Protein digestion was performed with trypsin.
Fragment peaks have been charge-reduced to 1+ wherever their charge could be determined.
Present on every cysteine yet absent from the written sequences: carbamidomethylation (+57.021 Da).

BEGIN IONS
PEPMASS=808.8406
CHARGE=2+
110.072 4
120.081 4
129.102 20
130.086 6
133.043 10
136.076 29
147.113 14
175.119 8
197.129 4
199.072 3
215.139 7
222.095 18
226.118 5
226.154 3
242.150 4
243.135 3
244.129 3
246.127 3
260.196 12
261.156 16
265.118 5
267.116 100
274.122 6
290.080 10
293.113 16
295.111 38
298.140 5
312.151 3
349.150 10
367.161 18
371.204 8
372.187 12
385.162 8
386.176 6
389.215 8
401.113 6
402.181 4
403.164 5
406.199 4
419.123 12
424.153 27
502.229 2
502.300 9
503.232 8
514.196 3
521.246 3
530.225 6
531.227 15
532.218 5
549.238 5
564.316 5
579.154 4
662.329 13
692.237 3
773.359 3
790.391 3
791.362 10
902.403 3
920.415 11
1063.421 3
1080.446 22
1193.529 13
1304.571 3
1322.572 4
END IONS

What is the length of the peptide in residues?
12 residues.

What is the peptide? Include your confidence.
MYELCEECLQNK (99%)

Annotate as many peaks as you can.
267.116,a2
295.111,b2
136.076,imm(Y)
424.153,b3
1080.446,y8
129.102,y1-H2O
293.113,int YE
261.156,y2
531.227,int ECLQ
147.113,y1
1193.529,y9
662.329,y5
419.123,int CEE
372.187,y3-NH3
920.415,y7
290.080,int CE
133.043,imm(C(cam))
502.300,y4
389.215,y3
371.204,y3-H2O
215.139,int EL-CO
401.113,int CEE-H2O
130.086,y1-NH3
274.122,int LC
265.118,int YE-CO
532.218,y8-NH3++
403.164,int ELC
1322.572,y10
402.181,int CLQ
579.154,int CEEC
242.150,int LQ
406.199,int YEL
244.129,y2-NH3
1304.571,y10-H2O
902.403,y7-H2O
773.359,y6-H2O
1063.421,y8-NH3
246.127,int LC-CO
243.135,int EL

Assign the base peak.
That's a2 at m/z 267.116, in other words the first 2 residues (MY), charge 1+, minus CO.

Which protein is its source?
Ubiquitin-protein ligase E3A (LOC118263371, A0A2H1VIH1, Spodoptera frugiperda), residues 188 to 199.

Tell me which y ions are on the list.
y1, y2, y3, y4, y5, y7, y8, y9 and y10.